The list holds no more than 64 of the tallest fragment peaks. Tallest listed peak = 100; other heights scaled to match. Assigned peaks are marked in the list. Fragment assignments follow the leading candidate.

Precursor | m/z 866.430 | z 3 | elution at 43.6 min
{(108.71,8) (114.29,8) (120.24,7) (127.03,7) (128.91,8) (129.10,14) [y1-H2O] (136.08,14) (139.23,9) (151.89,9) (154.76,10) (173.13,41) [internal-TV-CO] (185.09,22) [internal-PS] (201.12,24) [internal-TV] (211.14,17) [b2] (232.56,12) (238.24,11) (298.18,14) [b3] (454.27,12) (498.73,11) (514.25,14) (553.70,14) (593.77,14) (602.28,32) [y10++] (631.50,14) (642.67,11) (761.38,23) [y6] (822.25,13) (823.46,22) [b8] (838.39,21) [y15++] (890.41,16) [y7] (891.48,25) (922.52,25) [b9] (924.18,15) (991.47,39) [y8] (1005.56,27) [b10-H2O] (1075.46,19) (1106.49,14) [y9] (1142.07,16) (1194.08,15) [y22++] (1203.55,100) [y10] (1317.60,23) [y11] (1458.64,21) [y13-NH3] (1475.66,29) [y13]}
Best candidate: LPSPLDTVVTVGTNPDTEAEEERK
How sure: 90%
Modified residues: none
Molecular formula: C110H181N29O43
Calculated mass: 2596.2868 Da
Intensity explained: 66%
Backbone bonds with an ion: 11 of 23
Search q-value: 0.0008
Precursor neutral mass: 2596.268 Da

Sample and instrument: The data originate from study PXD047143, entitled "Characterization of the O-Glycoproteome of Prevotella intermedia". Taxonomy: Prevotella intermedia ATCC 25611 = DSM 20706. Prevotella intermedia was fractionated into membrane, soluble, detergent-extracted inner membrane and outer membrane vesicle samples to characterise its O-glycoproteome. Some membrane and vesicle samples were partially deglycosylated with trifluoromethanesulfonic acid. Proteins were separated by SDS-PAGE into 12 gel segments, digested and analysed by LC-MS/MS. Sample conditions: strain: ATCC 25611. The proteins had been digested by trypsin. Instrument for these spectra: Orbitrap Fusion Lumos.